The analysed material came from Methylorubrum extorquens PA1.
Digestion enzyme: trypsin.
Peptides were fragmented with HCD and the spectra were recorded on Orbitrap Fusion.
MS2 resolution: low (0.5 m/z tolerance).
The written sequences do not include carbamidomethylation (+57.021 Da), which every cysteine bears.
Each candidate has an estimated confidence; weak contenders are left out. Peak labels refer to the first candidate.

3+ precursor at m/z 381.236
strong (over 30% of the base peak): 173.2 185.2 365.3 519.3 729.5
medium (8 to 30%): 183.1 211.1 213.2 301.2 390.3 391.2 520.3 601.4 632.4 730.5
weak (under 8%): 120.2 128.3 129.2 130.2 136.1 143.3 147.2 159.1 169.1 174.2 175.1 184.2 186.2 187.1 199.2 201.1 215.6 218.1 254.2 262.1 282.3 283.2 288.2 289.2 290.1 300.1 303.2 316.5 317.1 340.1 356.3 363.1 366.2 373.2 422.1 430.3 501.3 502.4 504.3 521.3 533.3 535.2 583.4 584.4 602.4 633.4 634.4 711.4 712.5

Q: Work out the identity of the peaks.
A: y2 +RK (303.2); y3 +S (390.3); y4 +E (519.3); y5 +L (632.4); y6 +P (729.5); y6^2 (365.3); b2 +LV (213.2); a2 (185.2); y4 iso1 (520.3); y5 iso1 (633.4); y6 iso1 (730.5)

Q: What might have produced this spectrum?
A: LVSIPLESRK 99%

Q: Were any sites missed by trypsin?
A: 1; cleavage was missed after R9.

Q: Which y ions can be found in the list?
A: y2, y3, y4, y5 and y6.

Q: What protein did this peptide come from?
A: N-acetyl-gamma-glutamyl-phosphate reductase (argC, A0A1S1P5A1), residues 35 to 44.

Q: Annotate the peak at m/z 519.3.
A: m/z 519.3: y4, the last 4 residues (ESRK), charge 1+.